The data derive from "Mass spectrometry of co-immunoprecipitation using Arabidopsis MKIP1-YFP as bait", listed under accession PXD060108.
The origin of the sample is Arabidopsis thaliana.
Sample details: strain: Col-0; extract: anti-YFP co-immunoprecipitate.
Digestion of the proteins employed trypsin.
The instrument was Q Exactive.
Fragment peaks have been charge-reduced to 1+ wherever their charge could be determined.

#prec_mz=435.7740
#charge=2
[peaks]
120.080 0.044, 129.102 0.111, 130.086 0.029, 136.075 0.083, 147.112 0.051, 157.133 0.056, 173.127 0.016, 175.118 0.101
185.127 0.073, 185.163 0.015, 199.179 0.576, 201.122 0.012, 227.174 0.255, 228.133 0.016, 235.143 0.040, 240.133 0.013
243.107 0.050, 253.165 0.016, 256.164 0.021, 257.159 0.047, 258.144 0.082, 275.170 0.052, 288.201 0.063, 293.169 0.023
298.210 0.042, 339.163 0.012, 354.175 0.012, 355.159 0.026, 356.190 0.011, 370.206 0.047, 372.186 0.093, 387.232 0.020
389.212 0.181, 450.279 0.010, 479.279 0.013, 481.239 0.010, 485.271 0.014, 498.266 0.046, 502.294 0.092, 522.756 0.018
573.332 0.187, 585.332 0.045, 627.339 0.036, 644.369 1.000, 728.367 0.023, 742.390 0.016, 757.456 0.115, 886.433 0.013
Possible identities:
#1 LLAAINQK - very strong
Modifications: none | Formula: C39H71N11O11 | Share of listed intensity explained: 82% | Bonds covered: 7 of 7 | Residues the ladder does not order: none
Peak assignments: {"129.102": "y1-H2O", "130.086": "y1-NH3", "147.112": "y1", "157.133": "LA-CO internal", "185.127": "LA internal", "199.179": "a2", "227.174": "b2", "228.133": "IN internal", "243.107": "NQ internal", "256.164": "LAA internal", "257.159": "y2-H2O", "258.144": "y2-NH3", "275.170": "y2", "298.210": "b3", "356.190": "INQ internal", "370.206": "AAIN internal", "372.186": "y3-NH3", "389.212": "y3", "485.271": "y4-NH3", "502.294": "y4", "573.332": "y5", "627.339": "y6-NH3", "644.369": "y6", "757.456": "y7"}